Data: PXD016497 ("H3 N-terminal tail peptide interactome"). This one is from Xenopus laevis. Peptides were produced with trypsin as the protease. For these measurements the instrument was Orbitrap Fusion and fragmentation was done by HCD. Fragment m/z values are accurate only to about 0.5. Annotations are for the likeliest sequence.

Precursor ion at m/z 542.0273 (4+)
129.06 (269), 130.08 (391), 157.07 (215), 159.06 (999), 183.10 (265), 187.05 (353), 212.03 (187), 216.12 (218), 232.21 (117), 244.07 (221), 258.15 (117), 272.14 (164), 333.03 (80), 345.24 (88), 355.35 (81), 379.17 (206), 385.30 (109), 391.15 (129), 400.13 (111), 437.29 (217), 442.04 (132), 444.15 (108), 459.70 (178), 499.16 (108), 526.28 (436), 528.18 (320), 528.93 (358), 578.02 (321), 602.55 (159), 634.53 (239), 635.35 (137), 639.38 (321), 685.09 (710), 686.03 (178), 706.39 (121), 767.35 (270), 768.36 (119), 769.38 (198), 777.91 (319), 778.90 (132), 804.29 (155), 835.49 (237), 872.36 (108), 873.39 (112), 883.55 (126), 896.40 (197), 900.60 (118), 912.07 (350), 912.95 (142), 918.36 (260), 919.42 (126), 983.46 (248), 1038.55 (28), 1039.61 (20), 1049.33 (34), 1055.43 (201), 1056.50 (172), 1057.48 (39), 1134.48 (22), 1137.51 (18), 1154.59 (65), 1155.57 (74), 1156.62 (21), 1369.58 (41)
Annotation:
391.15 y_3
804.29 y_7
918.36 y_8
459.70 y_8++
1055.43 y_9
528.18 y_9++
1154.59 y_10
578.02 y_10++
634.53 y_11++
685.09 y_12++
777.91 y_13++
883.55 y_15++
912.07 y_16++
157.07 b_2
400.13 b_4
767.35 b_14++
1038.55 y_9-NH3
1137.51 y_10-NH3
129.06 a_2
159.06 imm W
919.42 y_8 M+1
1039.61 y_9-NH3 M+1
1056.50 y_9 M+1
Proposed sequence: VGWGPNWTLVHNGDKLSER
Confidence in the match: almost certain
Modifications: none; Molecular formula: C97H145N29O28; Theoretical neutral mass: 2164.0814 Da; Precursor error: -0.6 ppm; Explained intensity: 45%; Bond coverage: 12 of 18; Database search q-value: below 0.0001; Neutral mass: 2164.080 Da